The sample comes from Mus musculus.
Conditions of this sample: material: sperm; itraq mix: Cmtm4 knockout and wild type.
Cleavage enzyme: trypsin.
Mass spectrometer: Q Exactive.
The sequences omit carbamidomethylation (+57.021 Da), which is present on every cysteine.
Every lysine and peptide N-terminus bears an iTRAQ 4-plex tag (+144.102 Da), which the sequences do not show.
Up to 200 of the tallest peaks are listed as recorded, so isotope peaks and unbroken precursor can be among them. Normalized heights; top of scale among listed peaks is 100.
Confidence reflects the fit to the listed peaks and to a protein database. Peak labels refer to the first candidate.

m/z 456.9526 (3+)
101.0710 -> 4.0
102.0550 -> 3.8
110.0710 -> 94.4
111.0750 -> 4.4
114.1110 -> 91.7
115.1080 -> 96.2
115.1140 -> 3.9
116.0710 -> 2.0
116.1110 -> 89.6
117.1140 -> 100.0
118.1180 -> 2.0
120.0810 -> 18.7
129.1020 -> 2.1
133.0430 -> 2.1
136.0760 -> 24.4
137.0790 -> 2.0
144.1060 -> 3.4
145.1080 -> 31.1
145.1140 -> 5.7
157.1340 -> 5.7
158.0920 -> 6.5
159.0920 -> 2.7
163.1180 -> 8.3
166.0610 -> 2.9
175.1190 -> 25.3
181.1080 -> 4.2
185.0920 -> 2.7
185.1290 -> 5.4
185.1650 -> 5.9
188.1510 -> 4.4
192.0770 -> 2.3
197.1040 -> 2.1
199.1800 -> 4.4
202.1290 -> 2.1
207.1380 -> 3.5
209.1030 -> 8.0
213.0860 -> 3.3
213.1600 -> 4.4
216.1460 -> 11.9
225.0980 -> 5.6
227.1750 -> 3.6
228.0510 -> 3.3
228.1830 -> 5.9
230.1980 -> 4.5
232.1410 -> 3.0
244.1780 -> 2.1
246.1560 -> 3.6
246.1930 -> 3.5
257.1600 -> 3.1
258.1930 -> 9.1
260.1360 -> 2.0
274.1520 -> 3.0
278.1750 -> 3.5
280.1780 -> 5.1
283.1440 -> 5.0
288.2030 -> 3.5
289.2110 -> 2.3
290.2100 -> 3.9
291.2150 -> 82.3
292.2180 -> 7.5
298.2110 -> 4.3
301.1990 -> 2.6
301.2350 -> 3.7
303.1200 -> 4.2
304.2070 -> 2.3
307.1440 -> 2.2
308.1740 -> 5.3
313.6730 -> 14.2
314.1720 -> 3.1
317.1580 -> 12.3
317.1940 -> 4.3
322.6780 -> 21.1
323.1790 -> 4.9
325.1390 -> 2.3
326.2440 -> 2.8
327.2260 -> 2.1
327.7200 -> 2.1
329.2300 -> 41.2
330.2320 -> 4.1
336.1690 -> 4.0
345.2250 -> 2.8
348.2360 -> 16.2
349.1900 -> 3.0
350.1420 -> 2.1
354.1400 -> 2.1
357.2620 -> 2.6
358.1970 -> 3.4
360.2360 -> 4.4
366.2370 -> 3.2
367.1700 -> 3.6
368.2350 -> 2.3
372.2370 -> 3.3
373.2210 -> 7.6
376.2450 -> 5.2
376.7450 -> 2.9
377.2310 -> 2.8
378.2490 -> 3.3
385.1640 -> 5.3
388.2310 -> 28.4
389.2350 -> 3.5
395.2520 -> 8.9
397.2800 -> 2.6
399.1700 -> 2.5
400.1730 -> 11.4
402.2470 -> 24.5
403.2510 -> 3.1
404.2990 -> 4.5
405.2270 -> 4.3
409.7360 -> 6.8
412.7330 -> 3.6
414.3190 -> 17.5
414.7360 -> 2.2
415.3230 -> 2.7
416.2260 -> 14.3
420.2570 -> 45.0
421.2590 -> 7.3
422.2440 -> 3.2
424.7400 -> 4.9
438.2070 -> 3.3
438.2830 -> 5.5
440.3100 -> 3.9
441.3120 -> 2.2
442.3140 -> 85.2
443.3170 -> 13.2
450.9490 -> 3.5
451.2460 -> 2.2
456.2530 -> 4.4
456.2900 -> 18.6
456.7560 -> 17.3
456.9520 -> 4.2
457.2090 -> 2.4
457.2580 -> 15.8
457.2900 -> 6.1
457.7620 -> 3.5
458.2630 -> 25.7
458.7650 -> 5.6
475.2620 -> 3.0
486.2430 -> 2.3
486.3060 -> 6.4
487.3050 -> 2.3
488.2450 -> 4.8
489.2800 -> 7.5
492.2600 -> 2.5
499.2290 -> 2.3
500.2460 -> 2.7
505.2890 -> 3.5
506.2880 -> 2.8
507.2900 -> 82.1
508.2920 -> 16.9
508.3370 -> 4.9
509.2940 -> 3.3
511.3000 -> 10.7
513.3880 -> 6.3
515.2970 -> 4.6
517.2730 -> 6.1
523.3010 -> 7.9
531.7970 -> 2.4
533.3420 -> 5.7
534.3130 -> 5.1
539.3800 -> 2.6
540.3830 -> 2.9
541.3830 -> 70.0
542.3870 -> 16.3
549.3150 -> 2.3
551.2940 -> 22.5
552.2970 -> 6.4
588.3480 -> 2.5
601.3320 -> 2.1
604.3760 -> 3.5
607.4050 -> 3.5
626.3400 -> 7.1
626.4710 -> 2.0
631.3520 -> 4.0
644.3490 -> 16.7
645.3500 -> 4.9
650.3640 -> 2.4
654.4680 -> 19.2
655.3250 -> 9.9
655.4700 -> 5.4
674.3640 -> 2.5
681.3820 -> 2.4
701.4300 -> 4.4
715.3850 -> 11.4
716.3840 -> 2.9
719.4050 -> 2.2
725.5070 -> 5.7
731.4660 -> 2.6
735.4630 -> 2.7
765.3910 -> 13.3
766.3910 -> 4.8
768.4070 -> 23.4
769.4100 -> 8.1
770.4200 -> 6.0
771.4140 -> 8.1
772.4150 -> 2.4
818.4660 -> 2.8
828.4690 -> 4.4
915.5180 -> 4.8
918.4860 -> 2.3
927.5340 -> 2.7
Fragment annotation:
117.11  tag reporter
115.11  tag reporter
110.07  immonium H
114.11  tag reporter
116.11  tag reporter
442.31  b3+
291.22  y1+
507.29  y3+
541.38  b4+
420.26  y2+
329.23  b2+
145.11  intact tag
402.25  y2-H2O+
322.68  y4++
654.47  b5+
414.32  a3+
508.29  y3+ iso1
644.35  y4+
542.39  b4+ iso1
313.67  y4-H2O++
443.32  b3+ iso1
216.15  b1+
715.39  y5+
209.10  AH internal
489.28  y3-H2O+
292.22  y1+ iso1
421.26  VLAH internal
626.34  y4-H2O+
513.39  a4+
457.29  precursor+++ iso1
185.17  IV-CO internal
725.51  b6+
157.13  LA-CO internal
225.10  HS internal
185.13  LA internal
655.47  b5+ iso1
645.35  y4+ iso1
323.18  y4++ iso1
828.47  y6+
111.08  immonium H iso1
188.15  a1+
213.16  IV internal
199.18  LI-CO internal
181.11  AH-CO internal
456.95  precursor+++
330.23  b2+ iso1
115.11  tag reporter
102.06  immonium E
301.24  a2+
227.18  LI internal
450.95  precursor-H2O+++
358.20  y5++
509.29  y3+ iso2
314.17  y4-H2O++ iso1
403.25  y2-H2O+ iso1
349.19  y5-H2O++
716.38  y5+ iso1
326.24  LIV internal
927.53  y7+
415.32  a3+ iso1
397.28  IVLA internal
414.74  y6++
197.10  HS-CO internal
354.14  HSE internal
118.12  tag reporter iso1
626.47  a5+
Leading candidate: ALIVLAHSEK [high]
Elemental formula: C57[13C]6H109N15[15N]2O16; Calculated mass: 1367.8380 Da; Precursor error: -1.5 ppm; Bond coverage: 9 of 9; Protein: NAD(P)H dehydrogenase [quinone] 1 (Nqo1, Q64669); Protein positions: 6-15; Measured neutral mass: 1367.836 Da